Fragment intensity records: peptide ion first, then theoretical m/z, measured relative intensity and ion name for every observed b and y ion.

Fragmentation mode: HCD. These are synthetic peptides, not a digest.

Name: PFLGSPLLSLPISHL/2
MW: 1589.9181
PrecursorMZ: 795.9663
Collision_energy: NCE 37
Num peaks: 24
132.1019 5 y1
245.1284 874 b2
269.1608 386 y2
356.1928 473 y3
358.2125 149 b3
415.2340 77 b4
469.2769 40 y4
502.2660 86 b5
545.3370 9 y10 2+
566.3297 999 y5
599.3188 36 b6
679.4138 137 y6
712.4028 32 b7
730.4190 19 b14 2+
766.4457 155 y7
825.4869 18 b8
879.5298 108 y8
912.5189 26 b9
992.6139 35 y9
1025.6030 20 b10
1089.6666 191 y10
1176.6987 21 y11
1233.7201 76 y12
1346.8042 44 y13

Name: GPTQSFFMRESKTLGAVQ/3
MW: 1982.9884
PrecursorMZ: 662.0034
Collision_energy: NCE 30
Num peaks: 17
147.0764 999 y1
155.0815 212 b2
246.1448 211 y2
256.1292 160 b3
374.2034 27 y4
384.1878 56 b4
610.3268 43 y11 2+
683.8610 98 y12 2+
749.3614 43 b13 2+
757.3952 147 y13 2+
800.9113 364 y14 2+
805.9034 42 b14 2+
834.4141 71 b15 2+
864.9406 232 y15 2+
869.9327 103 b16 2+
915.4644 322 y16 2+
919.4669 134 b17 2+

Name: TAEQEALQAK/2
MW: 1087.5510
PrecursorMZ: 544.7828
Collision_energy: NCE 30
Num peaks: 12
147.1128 367 y1
173.0921 999 b2
218.1499 200 y2
302.1347 161 b3
346.2085 264 y3
458.7404 188 y8 2+
459.2926 263 y4
530.3297 338 y5
659.3723 506 y6
787.4308 409 y7
916.4734 563 y8
987.5106 148 y9

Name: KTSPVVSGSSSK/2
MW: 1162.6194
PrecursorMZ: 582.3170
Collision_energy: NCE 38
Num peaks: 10
147.1128 999 y1
230.1499 143 b2
234.1448 238 y2
465.2303 291 y5
552.2624 553 y6
651.3308 416 y7
750.3992 127 y8
847.4520 418 y9
934.4840 207 y10
1035.5317 193 y11

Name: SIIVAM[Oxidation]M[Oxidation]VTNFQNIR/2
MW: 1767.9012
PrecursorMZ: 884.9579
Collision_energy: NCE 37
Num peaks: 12
175.1190 330 y1
201.1234 999 b2
288.2030 89 y2
314.2074 596 b3
402.2459 177 y3
413.2758 95 b4
530.3045 195 y4
677.3729 247 y5
791.4158 334 y6
892.4636 832 y7
991.5320 374 y8
1138.5674 98 y9

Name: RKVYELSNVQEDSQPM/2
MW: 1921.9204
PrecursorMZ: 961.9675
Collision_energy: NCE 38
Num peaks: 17
150.0583 99 y1
247.1111 999 y2
285.2033 42 b2
384.2718 48 b3
495.7720 79 b8 2+
545.3062 46 b9 2+
547.3351 48 b4
676.3777 181 b5
789.4617 72 b6
876.4938 46 b7
990.5367 253 b8
1089.6051 132 b9
1217.6637 102 b10
1346.7063 65 b11
1461.7333 191 b12
1548.7653 53 b13
1676.8239 48 b14

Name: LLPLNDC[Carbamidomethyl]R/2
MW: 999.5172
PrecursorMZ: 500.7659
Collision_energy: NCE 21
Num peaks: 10
175.1190 4 y1
227.1754 99 b2
324.2282 3 b3
335.1496 22 y2
387.6818 999 y6 2+
444.2238 16 y7 2+
450.1765 3 y3
564.2195 28 y4
677.3035 13 y5
774.3563 265 y6

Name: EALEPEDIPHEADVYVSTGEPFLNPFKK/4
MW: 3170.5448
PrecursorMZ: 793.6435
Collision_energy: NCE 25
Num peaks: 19
147.1128 63 y1
201.0870 244 b2
314.1711 122 b3
443.2137 80 b4
495.7922 226 y8 2+
519.3289 89 y4
639.3481 59 y11 2+
682.8641 104 y12 2+
726.7004 46 y19 3+
759.0513 49 y20 3+
878.1025 108 y23 3+
910.4534 999 y24 3+
953.4677 125 y25 3+
990.5771 352 y8
1089.5470 35 y19 2+
1138.0734 285 y20 2+
1176.6411 95 y10
1277.6888 40 y11
1364.7208 88 y12